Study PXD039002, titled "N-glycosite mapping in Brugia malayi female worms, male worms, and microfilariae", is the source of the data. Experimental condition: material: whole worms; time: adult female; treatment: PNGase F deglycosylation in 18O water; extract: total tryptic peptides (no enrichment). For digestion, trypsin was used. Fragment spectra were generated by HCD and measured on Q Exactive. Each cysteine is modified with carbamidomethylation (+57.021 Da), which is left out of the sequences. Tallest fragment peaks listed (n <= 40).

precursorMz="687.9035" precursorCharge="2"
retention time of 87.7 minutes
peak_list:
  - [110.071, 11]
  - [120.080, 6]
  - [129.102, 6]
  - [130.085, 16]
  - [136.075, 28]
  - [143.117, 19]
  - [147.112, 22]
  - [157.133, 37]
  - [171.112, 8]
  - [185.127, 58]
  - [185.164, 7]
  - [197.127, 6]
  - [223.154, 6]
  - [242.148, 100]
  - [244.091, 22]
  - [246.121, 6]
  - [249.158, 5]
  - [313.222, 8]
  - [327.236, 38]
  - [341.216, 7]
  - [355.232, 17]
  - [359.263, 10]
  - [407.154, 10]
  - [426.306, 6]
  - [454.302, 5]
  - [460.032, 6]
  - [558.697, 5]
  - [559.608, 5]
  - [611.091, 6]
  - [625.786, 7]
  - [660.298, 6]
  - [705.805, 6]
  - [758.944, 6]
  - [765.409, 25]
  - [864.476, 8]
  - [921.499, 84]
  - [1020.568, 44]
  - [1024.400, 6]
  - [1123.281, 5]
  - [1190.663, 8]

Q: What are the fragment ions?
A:
147.112,y1
359.263,y3
765.409,y6
864.476,y7
921.499,y8
1020.568,y9
1190.663,y11
185.127,b2
242.148,b3
355.232,b4
454.302,b5
129.102,y1-H2O
130.085,y1-NH3
157.133,a2
327.236,a4
426.306,a5
143.117,internal-GL-CO
171.112,internal-GL
244.091,internal-DQ
341.216,internal-AGLV
407.154,internal-DQY
136.075,Imm-Y

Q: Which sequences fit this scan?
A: IAGLVGVDQYLVK
Estimated confidence: 0.99

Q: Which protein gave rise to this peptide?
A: BMA-EEF-2 (bma-eef-2, A0A0H5S693), residues 463 to 475.

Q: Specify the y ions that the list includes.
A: y1, y3, y6, y7, y8, y9 and y11.

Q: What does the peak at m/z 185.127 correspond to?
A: That peak, m/z 185.127, is b2: the first 2 residues (IA), charge 1+.